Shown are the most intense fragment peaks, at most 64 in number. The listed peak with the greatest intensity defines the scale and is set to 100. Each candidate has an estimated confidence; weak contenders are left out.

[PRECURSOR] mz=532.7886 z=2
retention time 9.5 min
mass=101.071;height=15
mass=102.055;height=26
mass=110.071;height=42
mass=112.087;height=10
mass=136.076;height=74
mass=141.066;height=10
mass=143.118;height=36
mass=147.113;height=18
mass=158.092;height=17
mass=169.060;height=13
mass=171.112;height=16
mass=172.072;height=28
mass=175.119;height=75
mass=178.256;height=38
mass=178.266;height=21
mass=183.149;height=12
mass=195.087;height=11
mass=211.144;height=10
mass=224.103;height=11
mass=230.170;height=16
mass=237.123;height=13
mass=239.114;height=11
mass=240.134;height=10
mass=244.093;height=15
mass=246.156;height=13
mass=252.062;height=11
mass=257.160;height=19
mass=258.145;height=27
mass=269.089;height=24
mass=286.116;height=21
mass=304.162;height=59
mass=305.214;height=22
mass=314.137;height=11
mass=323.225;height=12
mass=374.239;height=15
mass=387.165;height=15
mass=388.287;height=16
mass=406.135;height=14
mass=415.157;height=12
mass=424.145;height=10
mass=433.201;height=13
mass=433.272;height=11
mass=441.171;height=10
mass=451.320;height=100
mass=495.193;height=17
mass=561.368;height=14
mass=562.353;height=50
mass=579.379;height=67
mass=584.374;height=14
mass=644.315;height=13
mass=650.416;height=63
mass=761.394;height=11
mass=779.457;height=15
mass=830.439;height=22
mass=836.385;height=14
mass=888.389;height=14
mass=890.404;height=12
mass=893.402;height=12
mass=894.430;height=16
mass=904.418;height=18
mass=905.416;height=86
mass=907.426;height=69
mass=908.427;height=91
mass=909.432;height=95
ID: NGNEAQK(tmtpro) (confidence 98%)
Modified residues: a TMTpro tag on K7
Theoretical neutral mass: 1063.5583 Da
Mass error: +4.1 ppm
Intensity explained: 28%
Backbone bonds with an ion: 5 of 6
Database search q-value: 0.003
Protein match: Isovaleryl-CoA dehydrogenase, mitochondrial (Ivd, Q9JHI5)
Taxon: Mus musculus
Stretches of unproven order: N1-G2
Assigned peaks: 101.071 (Q immonium); 102.055 (E immonium); 172.072 (b2); 269.089 (b3-NH3); 286.116 (b3); 305.214 (tag ion); 387.165 (a4); 415.157 (b4); 451.320 (y1); 561.368 (y2-H2O); 562.353 (y2-NH3); 579.379 (y2); 650.416 (y3); 779.457 (y4)

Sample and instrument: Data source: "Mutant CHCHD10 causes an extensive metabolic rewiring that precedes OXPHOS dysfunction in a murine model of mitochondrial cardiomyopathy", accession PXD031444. This one is from Mus musculus. Sample details: material: heart. The sample was digested using trypsin. Peptides were fragmented with HCD and the spectra were recorded on Orbitrap Fusion Lumos.